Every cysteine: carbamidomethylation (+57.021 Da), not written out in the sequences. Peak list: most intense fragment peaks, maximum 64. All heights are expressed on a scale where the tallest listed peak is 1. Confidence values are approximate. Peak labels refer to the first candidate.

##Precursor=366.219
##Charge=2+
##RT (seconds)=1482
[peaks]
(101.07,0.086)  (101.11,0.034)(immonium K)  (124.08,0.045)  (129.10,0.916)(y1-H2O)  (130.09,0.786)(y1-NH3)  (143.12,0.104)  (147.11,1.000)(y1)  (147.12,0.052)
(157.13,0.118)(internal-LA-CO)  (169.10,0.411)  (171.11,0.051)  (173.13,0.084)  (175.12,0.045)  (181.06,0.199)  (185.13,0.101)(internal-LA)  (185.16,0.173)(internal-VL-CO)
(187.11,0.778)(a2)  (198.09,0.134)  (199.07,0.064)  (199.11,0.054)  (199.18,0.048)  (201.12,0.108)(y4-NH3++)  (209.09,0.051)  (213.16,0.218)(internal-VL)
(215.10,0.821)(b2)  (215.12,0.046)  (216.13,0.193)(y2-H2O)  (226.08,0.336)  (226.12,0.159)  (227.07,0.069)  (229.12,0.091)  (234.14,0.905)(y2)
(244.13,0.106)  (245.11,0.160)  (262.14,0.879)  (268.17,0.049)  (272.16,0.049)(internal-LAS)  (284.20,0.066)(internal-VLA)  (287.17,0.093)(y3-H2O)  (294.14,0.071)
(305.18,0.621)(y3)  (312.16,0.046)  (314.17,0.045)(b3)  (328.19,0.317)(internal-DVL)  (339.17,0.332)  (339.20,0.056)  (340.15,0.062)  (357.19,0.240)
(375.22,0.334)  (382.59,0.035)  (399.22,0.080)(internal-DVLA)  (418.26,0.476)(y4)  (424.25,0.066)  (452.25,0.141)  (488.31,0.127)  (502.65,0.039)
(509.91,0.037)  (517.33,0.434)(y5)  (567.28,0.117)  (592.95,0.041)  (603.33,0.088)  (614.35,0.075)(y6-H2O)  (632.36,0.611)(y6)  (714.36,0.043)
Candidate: VDVLASK 99%
PTMs: none
Elemental formula: C32H58N8O11
Monoisotopic mass: 730.4225 Da
Explained intensity: 63%
Precursor neutral mass: 730.423 Da
Residues whose order the peaks leave open: none

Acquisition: Protease for the digest: trypsin. Data were collected with HCD fragmentation on Q Exactive.